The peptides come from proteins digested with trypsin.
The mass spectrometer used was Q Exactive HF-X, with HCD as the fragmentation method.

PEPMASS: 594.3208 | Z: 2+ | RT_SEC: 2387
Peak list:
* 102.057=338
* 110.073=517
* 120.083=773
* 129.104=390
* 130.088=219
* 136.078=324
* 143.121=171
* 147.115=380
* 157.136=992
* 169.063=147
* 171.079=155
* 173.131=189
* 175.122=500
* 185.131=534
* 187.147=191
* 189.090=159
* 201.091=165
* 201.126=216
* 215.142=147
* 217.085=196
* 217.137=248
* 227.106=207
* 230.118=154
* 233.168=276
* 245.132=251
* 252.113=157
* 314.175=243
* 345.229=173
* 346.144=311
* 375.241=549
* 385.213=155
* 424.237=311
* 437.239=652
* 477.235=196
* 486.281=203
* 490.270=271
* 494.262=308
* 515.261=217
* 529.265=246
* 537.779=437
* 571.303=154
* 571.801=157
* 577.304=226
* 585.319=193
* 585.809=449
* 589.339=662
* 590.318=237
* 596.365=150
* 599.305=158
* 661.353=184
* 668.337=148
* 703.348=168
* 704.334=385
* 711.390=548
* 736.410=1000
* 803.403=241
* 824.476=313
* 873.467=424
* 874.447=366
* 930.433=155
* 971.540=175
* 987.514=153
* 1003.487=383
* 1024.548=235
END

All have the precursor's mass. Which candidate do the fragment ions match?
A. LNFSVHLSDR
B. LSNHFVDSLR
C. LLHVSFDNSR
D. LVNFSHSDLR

B fits best. Tally of matched b and y ions: 3 for A, 12 for B, 2 for C and 3 for D.

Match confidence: secure, 99%
Peak annotations: 736.41: y6 | 120.08: imm F | 589.34: y5 | 437.24: y7++ | 375.24: y3 | 110.07: imm H | 175.12: y1 | 585.81: precursor-NH3++ | 537.78: y9++ | 873.47: y7 | 494.26: y8++ | 490.27: y4 | 529.27: y9-NH3++ | 201.13: b2 | 585.32: precursor-H2O++ | 173.13: a2 | 599.31: b5 | 571.30: a5 | 987.51: y8